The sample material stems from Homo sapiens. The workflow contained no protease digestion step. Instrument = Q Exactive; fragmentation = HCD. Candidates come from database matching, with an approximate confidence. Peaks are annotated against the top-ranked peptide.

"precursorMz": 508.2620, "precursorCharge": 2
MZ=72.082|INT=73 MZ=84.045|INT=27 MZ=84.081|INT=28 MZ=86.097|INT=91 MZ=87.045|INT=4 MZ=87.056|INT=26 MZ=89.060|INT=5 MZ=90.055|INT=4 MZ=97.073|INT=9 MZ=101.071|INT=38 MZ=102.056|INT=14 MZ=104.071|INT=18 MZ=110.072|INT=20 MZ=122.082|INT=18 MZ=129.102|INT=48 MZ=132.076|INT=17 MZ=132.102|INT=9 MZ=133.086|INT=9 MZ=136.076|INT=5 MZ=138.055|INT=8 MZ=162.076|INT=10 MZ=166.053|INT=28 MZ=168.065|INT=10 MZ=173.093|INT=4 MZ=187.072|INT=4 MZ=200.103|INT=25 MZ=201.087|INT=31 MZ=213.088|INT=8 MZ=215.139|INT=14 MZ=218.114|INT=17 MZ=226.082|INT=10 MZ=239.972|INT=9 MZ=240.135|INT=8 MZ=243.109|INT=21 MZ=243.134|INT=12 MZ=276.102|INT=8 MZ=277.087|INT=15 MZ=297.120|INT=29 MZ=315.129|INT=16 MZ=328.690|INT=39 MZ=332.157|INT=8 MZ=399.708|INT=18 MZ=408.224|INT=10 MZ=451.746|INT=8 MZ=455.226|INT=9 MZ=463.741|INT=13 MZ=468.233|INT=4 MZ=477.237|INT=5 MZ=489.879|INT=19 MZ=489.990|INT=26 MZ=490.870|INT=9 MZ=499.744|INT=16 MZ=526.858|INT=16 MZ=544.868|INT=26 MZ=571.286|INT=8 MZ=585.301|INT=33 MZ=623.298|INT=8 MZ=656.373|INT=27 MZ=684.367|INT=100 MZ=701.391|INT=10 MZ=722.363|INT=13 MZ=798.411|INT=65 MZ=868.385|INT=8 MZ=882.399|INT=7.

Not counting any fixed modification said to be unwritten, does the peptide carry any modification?
None.

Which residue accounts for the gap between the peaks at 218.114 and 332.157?
They sit 114.043 apart, and that matches asparagine (N) (residue mass 114.043).

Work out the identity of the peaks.
ion	m/z
y1 +A	90.055
y2 +Q	218.114
y3 +N	332.157
b2 +IE	243.134
b5 +RDA	585.301
b6 +V	684.367
b7 +N	798.411
b7++	399.708
b8++ +Q	463.741
y2-H2O	200.103
y2-NH3	201.087
y3-NH3	315.129
b8-NH3++	455.226
a2	215.139
a6	656.373
p-NH3++	499.744
internal DA	187.072
internal NQ	243.109
immonium V	72.082
immonium E-H2O	84.045
immonium L/I	86.097
immonium N	87.056
immonium Q	101.071
immonium E	102.056

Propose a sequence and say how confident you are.
IERDAVNQA (99%)